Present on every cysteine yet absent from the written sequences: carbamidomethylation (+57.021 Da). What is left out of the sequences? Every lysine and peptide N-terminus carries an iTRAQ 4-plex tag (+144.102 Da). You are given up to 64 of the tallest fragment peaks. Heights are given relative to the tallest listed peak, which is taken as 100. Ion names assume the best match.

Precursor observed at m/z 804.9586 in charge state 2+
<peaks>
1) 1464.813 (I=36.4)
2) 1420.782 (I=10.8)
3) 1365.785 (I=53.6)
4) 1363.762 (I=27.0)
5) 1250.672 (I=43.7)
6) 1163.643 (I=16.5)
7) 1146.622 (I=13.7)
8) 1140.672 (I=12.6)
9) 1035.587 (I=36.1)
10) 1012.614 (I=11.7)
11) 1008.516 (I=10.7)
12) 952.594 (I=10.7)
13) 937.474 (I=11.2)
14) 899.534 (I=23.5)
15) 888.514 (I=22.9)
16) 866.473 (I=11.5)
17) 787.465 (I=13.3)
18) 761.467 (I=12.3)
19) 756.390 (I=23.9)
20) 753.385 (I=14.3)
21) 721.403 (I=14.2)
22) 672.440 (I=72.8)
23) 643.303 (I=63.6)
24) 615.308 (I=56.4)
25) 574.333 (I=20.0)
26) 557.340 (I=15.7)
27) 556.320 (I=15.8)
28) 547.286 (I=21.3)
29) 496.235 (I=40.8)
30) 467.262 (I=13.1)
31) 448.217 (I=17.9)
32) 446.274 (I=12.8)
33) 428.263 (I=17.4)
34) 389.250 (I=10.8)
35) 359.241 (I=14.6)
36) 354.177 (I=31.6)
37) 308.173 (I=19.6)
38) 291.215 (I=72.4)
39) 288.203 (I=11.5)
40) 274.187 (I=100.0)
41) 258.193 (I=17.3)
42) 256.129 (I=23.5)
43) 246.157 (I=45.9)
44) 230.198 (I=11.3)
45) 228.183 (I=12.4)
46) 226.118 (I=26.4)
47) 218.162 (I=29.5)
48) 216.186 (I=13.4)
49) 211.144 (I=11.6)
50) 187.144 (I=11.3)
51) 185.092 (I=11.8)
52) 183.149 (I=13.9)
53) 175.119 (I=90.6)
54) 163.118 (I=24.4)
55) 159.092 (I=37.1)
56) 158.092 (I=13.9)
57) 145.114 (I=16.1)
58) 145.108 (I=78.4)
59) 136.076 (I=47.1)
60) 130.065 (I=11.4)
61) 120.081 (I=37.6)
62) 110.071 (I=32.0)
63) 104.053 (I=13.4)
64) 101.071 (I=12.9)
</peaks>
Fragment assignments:
immonium Q 101.071
immonium F 120.081
cleaved tag 145.108
y1-NH3 158.092
y1 175.119
a1 218.162
b1 246.157
y2 288.203
b2 359.241
y3 389.250
b3-H2O 428.263
b3 446.274
b4-H2O 556.320
b4 574.333
y6 672.440
b5 721.403
y7 787.465
y8 888.514
b7 937.474
b8 1008.516
y9 1035.587
y10-NH3 1146.622
y10 1163.643
y11 1250.672
y12 1363.762
Matches:
* TLSQFTDALVTIR, probability 99%
PTMs: only the fixed ones | Calculated mass: 1607.9005 Da | Precursor error: +1.4 ppm | Explained intensity: 41% | Cleavages seen: 11 of 12 | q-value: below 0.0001 | From protein: [Pyruvate dehydrogenase (acetyl-transferring)] kinase isozyme 2, mitochondrial (Pdk2, Q9JK42) | Residues the ladder does not order: L9-V10

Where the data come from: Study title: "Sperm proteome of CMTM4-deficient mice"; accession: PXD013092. Species of origin: Mus musculus. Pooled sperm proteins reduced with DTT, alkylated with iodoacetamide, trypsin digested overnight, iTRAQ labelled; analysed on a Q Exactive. Experimental condition: material: sperm; itraq mix: Cmtm4 knockout and wild type. Proteolysis was carried out with trypsin. Tandem mass spectra were obtained on Q Exactive.